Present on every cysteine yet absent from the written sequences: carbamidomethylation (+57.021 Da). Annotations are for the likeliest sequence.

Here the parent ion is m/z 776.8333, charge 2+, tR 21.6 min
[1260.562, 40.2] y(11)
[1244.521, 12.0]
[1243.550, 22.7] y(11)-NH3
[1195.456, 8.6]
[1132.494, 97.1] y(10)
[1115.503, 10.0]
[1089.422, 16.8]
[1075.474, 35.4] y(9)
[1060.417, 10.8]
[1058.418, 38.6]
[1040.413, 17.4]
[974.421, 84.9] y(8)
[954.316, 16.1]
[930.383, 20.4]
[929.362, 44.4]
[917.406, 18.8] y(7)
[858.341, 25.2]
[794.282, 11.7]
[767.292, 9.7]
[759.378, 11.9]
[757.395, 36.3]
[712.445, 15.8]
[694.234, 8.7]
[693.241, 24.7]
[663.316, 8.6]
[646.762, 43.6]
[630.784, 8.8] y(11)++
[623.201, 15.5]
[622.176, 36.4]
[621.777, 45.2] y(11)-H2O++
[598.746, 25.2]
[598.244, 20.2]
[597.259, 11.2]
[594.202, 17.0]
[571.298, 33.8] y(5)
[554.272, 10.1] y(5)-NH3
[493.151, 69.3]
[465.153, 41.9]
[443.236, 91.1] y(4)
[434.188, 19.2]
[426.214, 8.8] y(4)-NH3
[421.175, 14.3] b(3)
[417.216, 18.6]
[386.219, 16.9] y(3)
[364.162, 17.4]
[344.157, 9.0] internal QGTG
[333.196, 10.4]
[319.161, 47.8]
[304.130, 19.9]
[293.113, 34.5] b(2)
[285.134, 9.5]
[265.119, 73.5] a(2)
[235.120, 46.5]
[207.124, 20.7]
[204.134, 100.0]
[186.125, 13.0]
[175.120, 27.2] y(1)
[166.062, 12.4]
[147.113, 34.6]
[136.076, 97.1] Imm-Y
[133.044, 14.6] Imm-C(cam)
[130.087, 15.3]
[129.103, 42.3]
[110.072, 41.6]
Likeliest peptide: YEQGTGCWQGPNR 0.99
PTMs: only the fixed ones
Molecular formula: C65H93N21O22S
Precursor error: -0.3 ppm
Matched intensity: 42%
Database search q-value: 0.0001
Protein: Glucosidase 2 subunit beta (PRKCSH, P14314)
Taxon: Homo sapiens
Neutral mass: 1551.652 Da
Residues the ladder does not order: Y1-E2, C7-W8, P11-N12

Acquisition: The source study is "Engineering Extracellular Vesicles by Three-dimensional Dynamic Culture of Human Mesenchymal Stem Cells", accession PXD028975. Organism of origin: Homo sapiens. Conditions of this sample: strain: primary bone marrow mesenchymal stem cells; material: extracellular vesicles from conditioned medium; treatment: 3D dynamic aggregate culture; medium: alpha-MEM with 10% EV-depleted fetal bovine serum; extract: PEG precipitation, S-trap digest, high pH reversed-phase fractionation. Enzyme: trypsin. Measured on Q Exactive HF.